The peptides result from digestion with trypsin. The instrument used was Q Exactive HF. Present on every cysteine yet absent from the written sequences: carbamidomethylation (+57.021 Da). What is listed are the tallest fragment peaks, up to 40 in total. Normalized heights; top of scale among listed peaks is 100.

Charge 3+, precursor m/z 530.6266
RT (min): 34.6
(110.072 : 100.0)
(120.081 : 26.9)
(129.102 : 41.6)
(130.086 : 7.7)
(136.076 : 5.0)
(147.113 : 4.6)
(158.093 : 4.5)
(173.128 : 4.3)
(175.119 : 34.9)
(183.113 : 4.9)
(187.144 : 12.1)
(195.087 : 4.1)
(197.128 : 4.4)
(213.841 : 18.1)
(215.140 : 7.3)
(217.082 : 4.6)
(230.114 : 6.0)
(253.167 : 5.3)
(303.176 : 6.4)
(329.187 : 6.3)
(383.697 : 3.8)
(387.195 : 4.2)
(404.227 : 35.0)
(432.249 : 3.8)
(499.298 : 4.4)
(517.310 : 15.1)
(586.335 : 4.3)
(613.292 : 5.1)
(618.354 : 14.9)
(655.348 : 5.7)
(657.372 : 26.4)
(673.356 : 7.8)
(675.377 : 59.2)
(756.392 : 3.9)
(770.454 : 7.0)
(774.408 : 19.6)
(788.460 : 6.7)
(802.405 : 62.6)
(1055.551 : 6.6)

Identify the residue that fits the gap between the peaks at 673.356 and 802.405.
The gap comes to 129.049. The residue that fits is glutamate (E), residue mass 129.043.

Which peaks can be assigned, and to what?
175.119	y1 +R
303.176	y2 +Q
404.227	y3 +T
517.310	y4 +I
618.354	y5 +T
675.377	y6 +G
788.460	y7 +L
499.298	b4
586.335	b5 +S
673.356	b6 +S
802.405	b7 +E
158.093	y1-NH3
387.195	y3-NH3
657.372	y6-H2O
329.187	y6-H2O^2+
770.454	y7-H2O
253.167	b2-NH3
655.348	b6-H2O
1055.551	b10-H2O
774.408	a7
187.144	int TI-CO
197.128	int TI-H2O
215.140	int TI
217.082	int SE
230.114	int QT

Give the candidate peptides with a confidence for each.
1. LRQTSSELGTITQR (prob. 0.99)

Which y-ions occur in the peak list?
y1, y2, y3, y4, y5, y6 and y7.

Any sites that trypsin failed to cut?
1, C-terminal to R2.

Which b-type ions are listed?
b4, b5, b6 and b7.

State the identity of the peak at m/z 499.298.
Peak m/z 499.298 -> b4: the first 4 residues (LRQT), charge 1+.